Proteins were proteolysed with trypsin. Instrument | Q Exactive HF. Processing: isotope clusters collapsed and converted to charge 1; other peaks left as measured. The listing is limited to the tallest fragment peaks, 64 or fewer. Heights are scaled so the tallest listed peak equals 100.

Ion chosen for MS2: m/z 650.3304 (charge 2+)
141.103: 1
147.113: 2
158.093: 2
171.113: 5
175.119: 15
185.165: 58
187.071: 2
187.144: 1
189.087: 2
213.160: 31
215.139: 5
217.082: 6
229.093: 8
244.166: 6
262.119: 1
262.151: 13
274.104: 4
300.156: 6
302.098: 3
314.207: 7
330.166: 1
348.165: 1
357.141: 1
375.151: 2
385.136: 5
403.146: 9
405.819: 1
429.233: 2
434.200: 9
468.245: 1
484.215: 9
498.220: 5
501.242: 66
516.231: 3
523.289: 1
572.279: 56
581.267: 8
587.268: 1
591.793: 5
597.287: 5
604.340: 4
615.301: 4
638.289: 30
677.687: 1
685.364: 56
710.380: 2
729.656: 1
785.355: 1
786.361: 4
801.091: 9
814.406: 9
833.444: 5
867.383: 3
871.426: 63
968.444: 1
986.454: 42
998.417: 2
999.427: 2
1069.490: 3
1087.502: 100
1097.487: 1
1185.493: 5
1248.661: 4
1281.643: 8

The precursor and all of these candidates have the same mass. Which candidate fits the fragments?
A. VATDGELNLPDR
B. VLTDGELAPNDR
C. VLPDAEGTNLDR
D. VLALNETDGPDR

It is B, VLTDGELAPNDR. Matching the b and y ions to the spectrum gives 2 for A, 12 for B, 3 for C and 3 for D.

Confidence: confident
Peak labels: y1-NH3+ (158.09); y1+ (175.12); a2+ (185.17); int. GE (187.07); int. LT-CO (187.14); int. TD-CO (189.09); b2+ (213.16); int. LT (215.14); int. TD (217.08); int. TDG (274.10); int. GEL (300.16); int. DGE (302.10); b3+ (314.21); int. LTD (330.17); int. TDGE (403.15); b4+ (429.23); b5-H2O+ (468.25); y4-NH3+ (484.22); y4+ (501.24); y5+ (572.28); y11-H2O++ (591.79); b6-H2O+ (597.29); b6+ (615.30); y6+ (685.36); y7+ (814.41); y8+ (871.43); y9-H2O+ (968.44); y9+ (986.45); y10-H2O+ (1069.49); y10+ (1087.50)